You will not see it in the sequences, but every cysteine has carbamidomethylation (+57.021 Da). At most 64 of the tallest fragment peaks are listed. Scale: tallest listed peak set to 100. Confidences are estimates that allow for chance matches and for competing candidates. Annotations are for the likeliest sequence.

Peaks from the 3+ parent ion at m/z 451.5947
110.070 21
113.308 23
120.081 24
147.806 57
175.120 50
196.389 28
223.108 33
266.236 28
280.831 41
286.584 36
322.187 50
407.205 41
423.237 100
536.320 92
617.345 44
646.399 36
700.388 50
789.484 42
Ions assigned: 175.120 y1, 322.187 y2, 423.237 y3, 536.320 y4, 407.205 b3, 617.345 b5, 700.388 b6-H2O, 223.108 a2, 120.081 F immonium
Rank 1: SYRPLTVLTFR
Probability: 99%
Calculated mass: 1351.7612 Da
Precursor mass error: +0.8 ppm
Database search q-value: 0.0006

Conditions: Sample species: Homo sapiens. Digested with trypsin. MS instrument: LTQ Orbitrap | fragmentation: HCD.